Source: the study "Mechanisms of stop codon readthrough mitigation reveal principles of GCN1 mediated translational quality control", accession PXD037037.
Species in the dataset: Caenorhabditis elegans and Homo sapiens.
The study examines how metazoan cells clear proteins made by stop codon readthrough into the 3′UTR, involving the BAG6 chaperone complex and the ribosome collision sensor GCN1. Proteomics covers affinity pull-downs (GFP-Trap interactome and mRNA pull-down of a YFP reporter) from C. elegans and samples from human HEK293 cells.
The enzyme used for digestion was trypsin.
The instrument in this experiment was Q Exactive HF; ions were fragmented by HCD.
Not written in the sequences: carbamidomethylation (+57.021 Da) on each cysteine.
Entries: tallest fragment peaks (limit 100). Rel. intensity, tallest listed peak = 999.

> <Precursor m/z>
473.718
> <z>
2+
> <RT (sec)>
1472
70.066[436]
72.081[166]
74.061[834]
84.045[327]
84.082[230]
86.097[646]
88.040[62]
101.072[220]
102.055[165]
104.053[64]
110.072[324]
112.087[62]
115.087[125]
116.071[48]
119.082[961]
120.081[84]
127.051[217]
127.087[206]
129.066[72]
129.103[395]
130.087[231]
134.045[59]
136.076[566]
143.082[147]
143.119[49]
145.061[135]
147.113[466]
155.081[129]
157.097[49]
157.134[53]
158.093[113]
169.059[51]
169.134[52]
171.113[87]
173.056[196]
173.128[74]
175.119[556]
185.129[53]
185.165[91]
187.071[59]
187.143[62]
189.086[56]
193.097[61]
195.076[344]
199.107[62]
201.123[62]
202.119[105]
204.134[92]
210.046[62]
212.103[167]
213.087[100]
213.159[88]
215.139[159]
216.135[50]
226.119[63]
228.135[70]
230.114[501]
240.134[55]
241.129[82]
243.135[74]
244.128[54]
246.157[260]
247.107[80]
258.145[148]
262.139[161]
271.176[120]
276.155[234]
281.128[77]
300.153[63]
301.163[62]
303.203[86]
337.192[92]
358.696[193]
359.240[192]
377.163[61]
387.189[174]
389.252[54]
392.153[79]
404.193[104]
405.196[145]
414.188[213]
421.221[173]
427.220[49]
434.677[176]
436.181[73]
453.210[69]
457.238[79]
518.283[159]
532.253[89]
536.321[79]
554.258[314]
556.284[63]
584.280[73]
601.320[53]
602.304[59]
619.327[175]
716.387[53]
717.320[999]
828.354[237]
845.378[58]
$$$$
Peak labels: 74.061 is a1 | 84.045 is Imm-Q-NH3 | 88.040 is Imm-D | 101.072 is Imm-Q | 112.087 is Imm-R-NH3 | 134.045 is y1 | 136.076 is Imm-Y | 202.119 is a2 | 212.103 is b2-H2O | 213.087 is b2-NH3 | 230.114 is b2 | 414.188 is y6-H2O^2+ | 421.221 is int. YTR | 436.181 is y3-NH3 | 453.210 is y3 | 554.258 is y4 | 584.280 is int. YTRY | 717.320 is y5 | 828.354 is y6-NH3 | 845.378 is y6
Best candidate: TQYTRYD
Match confidence: secure, 99%
Modified residues: none
Matched intensity: 31%
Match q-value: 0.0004
Protein's organism: Caenorhabditis elegans
Probable co-eluting peptide: GDGPTIEEK (2+, m/z 473.23): 147.113 is y1 | 173.056 is b2 | 276.155 is y2 | 405.196 is y3 | 518.283 is y4 | 619.327 is y5 | 716.387 is y6